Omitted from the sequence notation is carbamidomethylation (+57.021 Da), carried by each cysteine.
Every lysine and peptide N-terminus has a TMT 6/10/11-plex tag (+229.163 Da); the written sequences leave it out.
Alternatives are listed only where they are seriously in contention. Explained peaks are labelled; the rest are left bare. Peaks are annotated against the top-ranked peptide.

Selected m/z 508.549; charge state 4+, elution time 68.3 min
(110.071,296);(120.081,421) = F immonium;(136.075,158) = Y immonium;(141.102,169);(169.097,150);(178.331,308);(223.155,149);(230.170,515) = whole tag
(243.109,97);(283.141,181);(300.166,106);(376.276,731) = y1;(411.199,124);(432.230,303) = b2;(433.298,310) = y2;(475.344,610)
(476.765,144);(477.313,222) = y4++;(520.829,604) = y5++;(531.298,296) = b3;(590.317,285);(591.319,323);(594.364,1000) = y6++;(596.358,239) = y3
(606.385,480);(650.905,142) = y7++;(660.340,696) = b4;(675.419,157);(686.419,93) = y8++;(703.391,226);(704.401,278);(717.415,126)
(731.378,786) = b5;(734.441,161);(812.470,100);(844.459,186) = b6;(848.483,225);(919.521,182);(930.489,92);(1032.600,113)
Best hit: SDVEAIFSKYGK - 0.99
Mods: only the fixed ones; Share of listed intensity explained: 57%; Backbone bonds with an ion: 10 of 11; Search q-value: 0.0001; Measured neutral mass: 2030.167 Da; Order taken from the database: S1-D2

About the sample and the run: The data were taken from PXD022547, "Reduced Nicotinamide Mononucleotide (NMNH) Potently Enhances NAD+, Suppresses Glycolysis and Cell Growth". The specimen is from Homo sapiens. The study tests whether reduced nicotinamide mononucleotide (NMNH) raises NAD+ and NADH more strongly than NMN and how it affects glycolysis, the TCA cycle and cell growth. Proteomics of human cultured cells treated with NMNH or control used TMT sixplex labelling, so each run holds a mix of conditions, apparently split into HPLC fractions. Sample conditions: material: cultured cells. Proteins were subjected to digestion with trypsin. Mass spectrometer: Orbitrap Fusion Lumos. Fragmentation method: HCD.